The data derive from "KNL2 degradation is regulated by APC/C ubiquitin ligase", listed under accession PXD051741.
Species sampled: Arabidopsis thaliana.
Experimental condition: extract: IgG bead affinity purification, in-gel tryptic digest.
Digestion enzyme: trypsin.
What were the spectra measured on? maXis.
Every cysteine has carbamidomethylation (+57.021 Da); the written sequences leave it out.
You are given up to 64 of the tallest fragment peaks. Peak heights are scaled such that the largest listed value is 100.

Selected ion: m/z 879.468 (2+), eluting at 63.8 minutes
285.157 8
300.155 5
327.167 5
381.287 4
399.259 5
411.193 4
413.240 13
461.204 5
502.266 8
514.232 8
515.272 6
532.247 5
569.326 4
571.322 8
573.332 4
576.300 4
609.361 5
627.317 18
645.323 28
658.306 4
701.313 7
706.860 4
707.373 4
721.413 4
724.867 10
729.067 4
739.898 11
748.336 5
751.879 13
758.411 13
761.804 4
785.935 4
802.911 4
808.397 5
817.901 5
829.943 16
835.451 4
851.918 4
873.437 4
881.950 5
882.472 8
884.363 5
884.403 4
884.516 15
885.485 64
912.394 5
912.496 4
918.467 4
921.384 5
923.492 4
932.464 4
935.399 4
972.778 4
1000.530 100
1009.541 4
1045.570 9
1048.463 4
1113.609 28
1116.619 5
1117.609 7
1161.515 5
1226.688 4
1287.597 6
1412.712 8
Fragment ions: 1000.530 (y9), 1113.609 (y10 +I), 1226.688 (y11 +L), 461.204 (b4), 532.247 (b5 +A), 645.323 (b6 +L), 758.411 (b7 +I), 514.232 (b5-H2O), 627.317 (b6-H2O), 300.155 (LDA internal), 413.240 (LDAL internal)
Sequence: TMLDALIPASQVLEEK, probability 90%
Modified residues: none | Formula: C77H132N18O26S | Calculated mass: 1756.9281 Da | Bond coverage: 4 of 15 | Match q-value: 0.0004 | Neutral mass: 1756.921 Da